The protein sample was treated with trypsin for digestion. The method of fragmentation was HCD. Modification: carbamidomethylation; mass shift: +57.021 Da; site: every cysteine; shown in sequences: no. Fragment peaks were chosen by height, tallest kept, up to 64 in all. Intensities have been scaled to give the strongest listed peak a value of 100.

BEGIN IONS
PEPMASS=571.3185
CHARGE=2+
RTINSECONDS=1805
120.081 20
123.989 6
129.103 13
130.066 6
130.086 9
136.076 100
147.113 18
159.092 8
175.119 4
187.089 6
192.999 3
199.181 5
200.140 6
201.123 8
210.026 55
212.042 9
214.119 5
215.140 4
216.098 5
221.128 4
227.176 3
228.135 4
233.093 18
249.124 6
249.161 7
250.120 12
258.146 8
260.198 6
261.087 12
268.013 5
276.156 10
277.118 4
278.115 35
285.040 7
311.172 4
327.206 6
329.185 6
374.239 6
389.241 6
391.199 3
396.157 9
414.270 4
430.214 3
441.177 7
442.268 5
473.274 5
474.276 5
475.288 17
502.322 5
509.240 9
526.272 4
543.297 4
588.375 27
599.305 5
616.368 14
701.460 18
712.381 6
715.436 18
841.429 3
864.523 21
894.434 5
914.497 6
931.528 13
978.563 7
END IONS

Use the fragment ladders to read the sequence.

A neutral mass of 1140.622 Da follows from the precursor at m/z 571.3185 with charge 2+.

y series | from C-terminus | start H2O + H+ (19.018):
y1 147.113: +128.095 = K
y2 260.198: +113.085 = L/I
y3 374.239: +114.041 = N
y4 475.288: +101.049 = T
y5 588.375: +113.087 = L/I
y6 701.460: +113.085 = L/I
y7 864.523: +163.063 = Y
y8 978.563: +114.040 = N
Gap between the last y ion and the whole peptide (MH+): 163.07 = Y

The b-ion series, read from the N-terminus, with a start of 1.007 (one proton):
b2 278.115: +277.108 = a gap, perhaps N + Y
b3 441.177: +163.062 = Y

With a calculated mass of 1140.618 Da, YNYLLTNIK is the matched peptide. The mass differences alone cannot distinguish L from I.

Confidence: 99%
Ion assignments:
y1-H2O: 129.103
y1-NH3: 130.086
Y immonium: 136.076
y1: 147.113
int. LL-CO: 199.181
int. NI-CO: 200.140
int. LT: 215.140
int. TN: 216.098
int. LL: 227.176
int. NI: 228.135
a2: 250.120
y2: 260.198
b2-NH3: 261.087
b2: 278.115
int. LTN-H2O: 311.172
int. LTN: 329.185
y3: 374.239
int. NYL: 391.199
b3: 441.177
int. LLTN: 442.268
y4: 475.288
y5: 588.375
y6: 701.460
y7: 864.523
y8: 978.563